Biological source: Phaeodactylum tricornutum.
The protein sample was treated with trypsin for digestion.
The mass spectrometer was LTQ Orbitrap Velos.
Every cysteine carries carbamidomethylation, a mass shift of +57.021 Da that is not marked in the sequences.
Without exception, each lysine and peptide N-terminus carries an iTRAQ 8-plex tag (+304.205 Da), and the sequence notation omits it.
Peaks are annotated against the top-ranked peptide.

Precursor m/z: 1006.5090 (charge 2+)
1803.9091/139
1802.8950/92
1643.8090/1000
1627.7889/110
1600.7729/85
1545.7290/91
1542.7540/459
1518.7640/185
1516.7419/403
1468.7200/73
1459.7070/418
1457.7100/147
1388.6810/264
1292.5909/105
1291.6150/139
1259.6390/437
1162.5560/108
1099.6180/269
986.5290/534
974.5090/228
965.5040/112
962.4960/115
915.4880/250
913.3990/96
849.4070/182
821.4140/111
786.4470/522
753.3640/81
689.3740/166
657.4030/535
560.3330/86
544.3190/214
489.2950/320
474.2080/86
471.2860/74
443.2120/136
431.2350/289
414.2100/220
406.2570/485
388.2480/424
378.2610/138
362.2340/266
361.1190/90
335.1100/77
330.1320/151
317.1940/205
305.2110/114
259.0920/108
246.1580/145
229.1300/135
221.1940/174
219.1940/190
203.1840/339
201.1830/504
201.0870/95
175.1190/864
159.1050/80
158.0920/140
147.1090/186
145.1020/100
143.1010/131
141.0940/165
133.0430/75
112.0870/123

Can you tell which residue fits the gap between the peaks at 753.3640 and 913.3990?
The spacing comes out at 160.0350. That corresponds to cysteine (C) with carbamidomethylation, residue mass 160.0306.

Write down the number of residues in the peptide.
Residue count: 15.

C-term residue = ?
R (arginine).

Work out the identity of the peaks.
| m/z | ion |
|---|---|
| 175.1190 | y1 |
| 246.1580 | y2 |
| 317.1940 | y3 |
| 431.2350 | y4 |
| 544.3190 | y5 |
| 657.4030 | y6 |
| 786.4470 | y7 |
| 915.4880 | y8 |
| 986.5290 | y9 |
| 1099.6180 | y10 |
| 1259.6390 | y11 |
| 1388.6810 | y12 |
| 1459.7070 | y13 |
| 406.2570 | b1 |
| 753.3640 | b4 |
| 913.3990 | b5 |
| 1468.7200 | b10 |
| 158.0920 | y1-NH3 |
| 229.1300 | y2-NH3 |
| 414.2100 | y4-NH3 |
| 1542.7540 | y14-CH4SO |
| 489.2950 | b2-CH4SO |
| 560.3330 | b3-CH4SO |
| 689.3740 | b4-CH4SO |
| 849.4070 | b5-CH4SO |
| 962.4960 | b6-CH4SO |
| 1291.6150 | b9-CH4SO |
| 378.2610 | a1 |
| 974.5090 | p-CH4SO(2+) |
| 201.0870 | AE internal |
| 259.0920 | EE internal |
| 361.1190 | AEC internal |
| 443.2120 | LAEE internal |
| 112.0870 | Imm-R-NH3 |
| 133.0430 | Imm-C(cam) |
| 305.2110 | whole tag |

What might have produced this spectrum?
TM[+15.9949]AECLAEELINAAR
Probability correct: 99%

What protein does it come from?
Small ribosomal subunit protein uS7 domain-containing protein (PHATRDRAFT_29097, B7G544), residues 189 to 203.

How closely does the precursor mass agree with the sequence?
The computed m/z is 1006.5083; the error is therefore +0.7 ppm.

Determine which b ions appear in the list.
b1, b4, b5 and b10.